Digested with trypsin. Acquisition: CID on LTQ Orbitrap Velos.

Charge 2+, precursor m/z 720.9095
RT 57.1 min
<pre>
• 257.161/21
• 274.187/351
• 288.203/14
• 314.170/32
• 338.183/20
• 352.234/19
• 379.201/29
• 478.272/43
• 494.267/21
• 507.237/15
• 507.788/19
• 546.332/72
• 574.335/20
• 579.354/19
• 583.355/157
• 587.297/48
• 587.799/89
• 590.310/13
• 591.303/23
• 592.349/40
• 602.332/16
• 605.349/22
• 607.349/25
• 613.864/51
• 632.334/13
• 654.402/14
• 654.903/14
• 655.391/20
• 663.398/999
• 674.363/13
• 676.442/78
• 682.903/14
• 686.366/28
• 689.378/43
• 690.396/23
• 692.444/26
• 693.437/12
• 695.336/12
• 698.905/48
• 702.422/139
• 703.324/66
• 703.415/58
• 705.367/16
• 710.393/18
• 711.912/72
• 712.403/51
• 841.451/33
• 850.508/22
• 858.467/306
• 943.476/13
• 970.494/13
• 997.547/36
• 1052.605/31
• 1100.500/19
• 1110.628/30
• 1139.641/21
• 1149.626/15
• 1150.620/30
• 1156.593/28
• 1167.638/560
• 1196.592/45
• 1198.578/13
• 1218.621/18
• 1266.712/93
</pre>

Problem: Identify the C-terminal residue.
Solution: Arginine (R)

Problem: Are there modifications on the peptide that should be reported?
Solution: No, nothing to report.

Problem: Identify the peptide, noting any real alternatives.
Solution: DVVLRPGLSTEVR (very high)

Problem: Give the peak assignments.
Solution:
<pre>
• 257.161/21 y2-17
• 274.187/351 y2
• 288.203/14 ?
• 314.170/32 b3
• 338.183/20 ?
• 352.234/19 ?
• 379.201/29 ?
• 478.272/43 ?
• 494.267/21 ?
• 507.237/15 ?
• 507.788/19 y9^2+
• 546.332/72 ?
• 574.335/20 ?
• 579.354/19 ?
• 583.355/157 b5
• 587.297/48 ?
• 587.799/89 ?
• 590.310/13 ?
• 591.303/23 y5
• 592.349/40 ?
• 602.332/16 ?
• 605.349/22 y11-17^2+
• 607.349/25 ?
• 613.864/51 y11^2+
• 632.334/13 ?
• 654.402/14 ?
• 654.903/14 ?
• 655.391/20 ?
• 663.398/999 y12^2+
• 674.363/13 ?
• 676.442/78 ?
• 682.903/14 ?
• 686.366/28 ?
• 689.378/43 ?
• 690.396/23 ?
• 692.444/26 ?
• 693.437/12 ?
• 695.336/12 ?
• 698.905/48 ?
• 702.422/139 ?
• 703.324/66 ?
• 703.415/58 ?
• 705.367/16 ?
• 710.393/18 ?
• 711.912/72 prec-18^2+
• 712.403/51 prec-17^2+
• 841.451/33 ?
• 850.508/22 b8
• 858.467/306 y8
• 943.476/13 ?
• 970.494/13 ?
• 997.547/36 y9-17
• 1052.605/31 ?
• 1100.500/19 ?
• 1110.628/30 y10-17
• 1139.641/21 a11
• 1149.626/15 b11-18
• 1150.620/30 ?
• 1156.593/28 ?
• 1167.638/560 b11
• 1196.592/45 ?
• 1198.578/13 ?
• 1218.621/18 ?
• 1266.712/93 b12
</pre>

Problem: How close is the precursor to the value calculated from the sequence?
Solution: Referenced to the computed m/z of 720.9121, the error is -3.6 ppm.